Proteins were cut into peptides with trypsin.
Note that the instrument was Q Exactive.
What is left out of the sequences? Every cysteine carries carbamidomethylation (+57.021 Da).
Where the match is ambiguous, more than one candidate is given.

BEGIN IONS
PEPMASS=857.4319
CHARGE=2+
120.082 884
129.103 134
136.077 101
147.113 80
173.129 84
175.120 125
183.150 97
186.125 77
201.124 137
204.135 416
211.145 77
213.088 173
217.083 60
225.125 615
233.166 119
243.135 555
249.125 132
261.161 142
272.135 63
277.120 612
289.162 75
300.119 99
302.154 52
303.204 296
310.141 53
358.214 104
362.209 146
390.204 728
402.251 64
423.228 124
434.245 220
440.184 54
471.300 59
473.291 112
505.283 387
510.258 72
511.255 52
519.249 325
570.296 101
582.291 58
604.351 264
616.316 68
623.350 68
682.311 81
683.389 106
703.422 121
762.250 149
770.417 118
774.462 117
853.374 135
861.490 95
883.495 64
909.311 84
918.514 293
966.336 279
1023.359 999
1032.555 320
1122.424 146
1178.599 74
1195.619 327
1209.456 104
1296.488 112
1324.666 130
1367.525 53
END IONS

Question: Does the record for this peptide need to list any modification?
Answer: Yes, this peptide carries acetylation on the N-terminus.

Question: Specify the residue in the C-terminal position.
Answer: It is lysine (K).

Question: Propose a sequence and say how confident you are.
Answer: (ac)-SIFEYNGSAVVAMVGK
Certainty: very high, 99%

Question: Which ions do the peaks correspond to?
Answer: 120.082 immonium F, 129.103 y(1)-H2O, 136.077 immonium Y, 147.113 y(1), 186.125 y(2)-H2O, 204.135 y(2), 225.125 b(2)-H2O, 233.166 IF-CO internal, 243.135 b(2), 249.125 FE-CO internal, 261.161 IF internal, 277.120 FE internal, 302.154 VAM internal, 303.204 y(3), 362.209 a(3), 390.204 b(3), 434.245 y(4), 440.184 FEY internal, 505.283 y(5), 519.249 b(4), 604.351 y(6), 682.311 b(5), 703.422 y(7), 774.462 y(8), 853.374 b(7), 861.490 y(9), 918.514 y(10), 1032.555 y(11), 1178.599 y(12)-NH3, 1195.619 y(12), 1324.666 y(13)

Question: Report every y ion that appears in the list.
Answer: y1, y2, y3, y4, y5, y6, y7, y8, y9, y10, y11, y12 and y13.